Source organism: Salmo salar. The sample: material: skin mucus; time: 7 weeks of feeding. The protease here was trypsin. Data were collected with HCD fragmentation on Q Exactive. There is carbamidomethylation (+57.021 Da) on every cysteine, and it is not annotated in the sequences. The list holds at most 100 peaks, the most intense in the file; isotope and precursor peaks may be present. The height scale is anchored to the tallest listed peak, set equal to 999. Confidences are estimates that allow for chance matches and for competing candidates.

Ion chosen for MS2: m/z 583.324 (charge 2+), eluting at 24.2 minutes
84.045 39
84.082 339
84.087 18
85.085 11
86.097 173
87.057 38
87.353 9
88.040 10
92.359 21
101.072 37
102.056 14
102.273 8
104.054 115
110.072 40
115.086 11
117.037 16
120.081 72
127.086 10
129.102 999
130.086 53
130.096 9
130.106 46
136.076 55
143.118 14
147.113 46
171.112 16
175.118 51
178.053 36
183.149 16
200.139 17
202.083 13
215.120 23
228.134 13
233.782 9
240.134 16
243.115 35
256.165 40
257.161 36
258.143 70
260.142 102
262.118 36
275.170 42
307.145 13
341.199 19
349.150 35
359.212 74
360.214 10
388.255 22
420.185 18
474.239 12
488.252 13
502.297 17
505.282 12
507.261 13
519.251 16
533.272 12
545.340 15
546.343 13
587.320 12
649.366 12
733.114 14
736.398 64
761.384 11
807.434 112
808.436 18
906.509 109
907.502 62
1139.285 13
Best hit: MKVASFNIQK
Conf.: firm, 99%
Elemental formula: C52H88N14O14S
Theoretical neutral mass: 1164.6325 Da
Explained intensity: 79%
Backbone bonds with an ion: 8 of 9
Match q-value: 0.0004
Measured neutral mass: 1164.633 Da
Interpreted peaks: y1 = 147.113; y2 = 275.170; y3 = 388.255; y4 = 502.297; y5 = 649.366; y6 = 736.398; y7 = 807.434; y8 = 906.509; b2 = 260.142; b3 = 359.212; y1-H2O = 129.102; y1-NH3 = 130.086; y2-H2O = 257.161; y2-NH3 = 258.143; b2-NH3 = 243.115; b3-H2O = 341.199; SFN internal = 349.150; ASFN internal = 420.185; imm(Q-NH3) = 84.045; imm(K-NH3) = 84.082; imm(L/I) = 86.097; imm(N) = 87.057; imm(Q) = 101.072; imm(M) = 104.054; imm(F) = 120.081; imm(K-NH3) iso1 = 85.085; y1-H2O iso1 = 130.106; b3 iso1 = 360.214; y7 iso1 = 808.436